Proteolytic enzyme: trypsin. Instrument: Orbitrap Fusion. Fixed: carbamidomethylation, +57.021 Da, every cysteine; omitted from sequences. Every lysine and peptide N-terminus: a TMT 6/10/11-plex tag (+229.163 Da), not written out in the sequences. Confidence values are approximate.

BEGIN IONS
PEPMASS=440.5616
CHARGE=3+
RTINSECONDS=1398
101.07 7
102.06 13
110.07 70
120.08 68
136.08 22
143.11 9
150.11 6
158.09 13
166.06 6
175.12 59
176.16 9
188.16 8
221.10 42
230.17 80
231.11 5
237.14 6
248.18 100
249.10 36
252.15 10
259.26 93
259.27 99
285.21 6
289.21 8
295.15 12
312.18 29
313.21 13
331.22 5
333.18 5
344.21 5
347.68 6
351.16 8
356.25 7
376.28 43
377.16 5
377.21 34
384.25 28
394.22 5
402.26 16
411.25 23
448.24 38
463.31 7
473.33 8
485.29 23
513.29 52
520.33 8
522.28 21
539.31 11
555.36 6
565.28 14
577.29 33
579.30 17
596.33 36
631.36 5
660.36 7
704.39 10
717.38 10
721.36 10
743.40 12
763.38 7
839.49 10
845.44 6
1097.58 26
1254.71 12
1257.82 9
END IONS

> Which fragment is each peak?
175.12: y1, 312.18: y2, 411.25: y3, 539.31: y4, 596.33: y5, 743.40: y6, 377.21: b1, 448.24: b2, 577.29: b3, 158.09: y1-NH3, 295.15: y2-NH3, 394.22: y3-NH3, 522.28: y4-NH3, 579.30: y5-NH3, 384.25: b2-CH4SO, 513.29: b3-CH4SO, 660.36: b4-CH4SO, 717.38: b5-CH4SO, 845.44: b6-CH4SO, 101.07: imm. Q, 102.06: imm. E, 110.07: imm. H, 120.08: imm. F, 230.17: cleaved tag

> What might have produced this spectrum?
M[Oxidation]AEFGQVHR
Probability correct: 0.99

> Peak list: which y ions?
y1, y2, y3, y4, y5 and y6.

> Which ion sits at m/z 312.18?
m/z 312.18 is identified as y2, representing the last 2 residues (HR), charge 1+.

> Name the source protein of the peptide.
Threonine--tRNA ligase 2 (thrZ, P18256), residues 357 to 365.